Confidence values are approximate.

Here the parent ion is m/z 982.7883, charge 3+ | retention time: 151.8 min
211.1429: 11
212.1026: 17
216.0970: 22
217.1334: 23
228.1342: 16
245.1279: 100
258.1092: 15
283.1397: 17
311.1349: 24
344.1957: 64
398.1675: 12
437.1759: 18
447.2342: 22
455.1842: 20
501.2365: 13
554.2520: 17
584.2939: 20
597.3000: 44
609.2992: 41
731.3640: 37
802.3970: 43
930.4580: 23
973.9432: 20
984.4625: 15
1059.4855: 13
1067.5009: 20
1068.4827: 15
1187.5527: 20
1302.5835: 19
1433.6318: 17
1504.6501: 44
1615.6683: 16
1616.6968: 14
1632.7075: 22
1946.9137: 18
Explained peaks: 447.2342 [y3 +NWK]; 584.2939 [y4 +H]; 731.3640 [y5 +F]; 802.3970 [y6 +A]; 930.4580 [y7 +Q]; 1059.4855 [y8 +E]; 1187.5527 [y9 +Q]; 1302.5835 [y10 +D]; 1433.6318 [y11 +M]; 1504.6501 [y12 +A]; 1632.7075 [y13 +Q]; 1946.9137 [y16 +SQV]; 973.9432 [y16(2+)]; 258.1092 [b3 +EAG]; 1615.6683 [y13-NH3]; 311.1349 [b4-H2O]; 398.1675 [b5-H2O]; 455.1842 [b6-H2O]; 554.2520 [b7-H2O]; 216.0970 [int. SQ]; 228.1342 [int. QV]
Call: EAGASGVELWSQVQAMDQEQAFHNWK (99%)
Error: +1.0 ppm; Bonds covered: 13 of 25; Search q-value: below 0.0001; Neutral mass: 2945.343 Da

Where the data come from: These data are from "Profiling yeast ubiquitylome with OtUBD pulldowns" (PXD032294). The sample was obtained from Saccharomyces cerevisiae. Experimental condition: material: whole cell lysate, affinity pulldown eluate; medium: YPD; time: mid-exponential phase. The digest was prepared with trypsin. Recorded on Q Exactive.